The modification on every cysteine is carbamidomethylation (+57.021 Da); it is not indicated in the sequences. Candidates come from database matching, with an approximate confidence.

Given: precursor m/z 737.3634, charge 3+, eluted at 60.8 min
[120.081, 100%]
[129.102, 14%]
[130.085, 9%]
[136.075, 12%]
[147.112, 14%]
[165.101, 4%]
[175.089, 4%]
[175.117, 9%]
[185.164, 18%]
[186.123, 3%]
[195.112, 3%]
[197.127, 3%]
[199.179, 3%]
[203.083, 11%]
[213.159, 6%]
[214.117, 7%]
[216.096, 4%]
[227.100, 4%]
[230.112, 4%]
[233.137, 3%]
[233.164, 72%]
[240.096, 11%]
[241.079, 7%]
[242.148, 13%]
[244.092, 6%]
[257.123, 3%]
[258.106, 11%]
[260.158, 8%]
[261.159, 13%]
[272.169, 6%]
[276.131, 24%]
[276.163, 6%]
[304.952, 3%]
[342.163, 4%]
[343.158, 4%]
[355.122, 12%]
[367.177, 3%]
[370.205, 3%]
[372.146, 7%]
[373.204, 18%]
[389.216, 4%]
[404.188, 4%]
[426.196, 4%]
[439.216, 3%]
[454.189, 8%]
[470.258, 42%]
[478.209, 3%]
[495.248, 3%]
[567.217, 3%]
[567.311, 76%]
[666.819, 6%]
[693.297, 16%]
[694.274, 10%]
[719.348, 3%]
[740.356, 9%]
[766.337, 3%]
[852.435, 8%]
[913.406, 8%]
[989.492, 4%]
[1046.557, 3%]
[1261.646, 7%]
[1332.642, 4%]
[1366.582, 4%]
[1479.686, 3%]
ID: FIQENVFSAANHN(deam)GLPPPEK
Confidence: 0.95
Alternatives: none
Theoretical neutral mass: 2209.0804 Da
Share of listed intensity explained: 68%
Bonds covered: 10 of 19
Peak labels: 120.08 is imm. F, 567.31 is y5, 233.16 is a2, 470.26 is y4, 373.20 is y3, 129.10 is y1-H2O, 147.11 is y1, 261.16 is b2, 242.15 is internal IQ, 258.11 is internal QE, 240.10 is internal QE-H2O, 740.36 is y14++, 130.09 is y1-NH3, 852.44 is y8, 214.12 is internal NV, 372.15 is internal QEN, 244.09 is internal EN, 666.82 is y13++, 230.11 is internal SAA, 1332.64 is y13, 216.10 is internal EN-CO, 989.49 is y9, 389.22 is b3, 343.16 is internal ENV, 227.10 is internal PE, 257.12 is internal AAN, 186.12 is internal NV-CO, 495.25 is y9++, 1479.69 is y14, 195.11 is internal PP

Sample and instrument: Sample organism: Mus musculus. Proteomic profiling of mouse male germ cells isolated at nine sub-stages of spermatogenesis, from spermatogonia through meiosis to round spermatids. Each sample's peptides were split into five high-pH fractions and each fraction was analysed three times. The sample: material: male germ cells; fraction: fraction 2. Protease: trypsin. The measurements used Q Exactive HF as the mass spectrometer and HCD for fragmentation.